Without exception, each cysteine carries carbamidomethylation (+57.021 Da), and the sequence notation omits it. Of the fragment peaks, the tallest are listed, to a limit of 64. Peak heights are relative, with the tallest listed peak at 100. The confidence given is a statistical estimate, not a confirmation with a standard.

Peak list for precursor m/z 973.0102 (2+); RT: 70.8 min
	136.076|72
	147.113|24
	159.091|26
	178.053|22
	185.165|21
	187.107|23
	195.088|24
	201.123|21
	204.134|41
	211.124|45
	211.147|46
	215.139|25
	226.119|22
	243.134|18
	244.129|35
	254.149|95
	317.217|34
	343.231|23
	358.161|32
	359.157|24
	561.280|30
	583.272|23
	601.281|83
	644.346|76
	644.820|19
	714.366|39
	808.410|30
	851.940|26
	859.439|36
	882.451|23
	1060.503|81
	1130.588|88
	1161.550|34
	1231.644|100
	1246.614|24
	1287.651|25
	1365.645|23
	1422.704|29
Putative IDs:
  LEDKDITGTLGQLDEIGK | very high
Explained intensity: 47%
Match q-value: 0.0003
Marked peaks: 147.113 = y1; 187.107 = y2-NH3; 204.134 = y2; 215.139 = a2; 243.134 = b2; 244.129 = int. DK; 317.217 = y3; 358.161 = b3; 359.157 = int. DKD; 561.280 = y5; 583.272 = b5-H2O; 601.281 = b5; 714.366 = b6; 851.940 = y16++; 859.439 = y8; 1130.588 = y11; 1231.644 = y12

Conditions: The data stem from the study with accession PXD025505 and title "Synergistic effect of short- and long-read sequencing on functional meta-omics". The sample: organism: human gut metagenome; material: feces; clinical group: healthy; extract: protein fraction from sequential DNA/RNA/protein extraction, in-gel tryptic digest. Proteins were proteolysed with trypsin. Spectra were acquired on Q Exactive HF.